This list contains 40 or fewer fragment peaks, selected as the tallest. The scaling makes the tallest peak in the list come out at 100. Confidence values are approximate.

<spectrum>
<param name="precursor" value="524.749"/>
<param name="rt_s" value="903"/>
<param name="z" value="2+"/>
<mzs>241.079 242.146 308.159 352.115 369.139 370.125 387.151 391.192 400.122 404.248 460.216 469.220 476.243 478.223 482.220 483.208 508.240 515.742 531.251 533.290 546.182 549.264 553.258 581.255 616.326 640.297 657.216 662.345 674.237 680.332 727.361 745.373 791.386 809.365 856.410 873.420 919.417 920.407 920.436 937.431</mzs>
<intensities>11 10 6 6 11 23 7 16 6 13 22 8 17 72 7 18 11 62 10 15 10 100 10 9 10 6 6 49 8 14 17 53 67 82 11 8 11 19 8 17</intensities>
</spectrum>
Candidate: QEELASSER
Est. probability: 0.99
Theoretical neutral mass: 1047.4833 Da
Explained intensity: 58%
Bond coverage: 6 of 8
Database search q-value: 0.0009
Measured neutral mass: 1047.483 Da
Marked peaks: b2-NH3 241.08, b3-H2O 369.14, b3-NH3 370.13, b3 387.15, y3 391.19, y4-H2O 460.22, y4 478.22, b4-H2O 482.22, b4-NH3 483.21, parent-H2O(2+) 515.74, y5-H2O 531.25, y5 549.26, b5-H2O 553.26, b6-H2O 640.30, y6 662.35, y7 791.39, y8 920.44

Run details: Material from Homo sapiens was analysed. Experimental condition: strain: FreeStyle 293-F; material: cells; treatment: glucagon (1-29); dose: 1 µM; time: 10 min. Proteins were subjected to digestion with trypsin.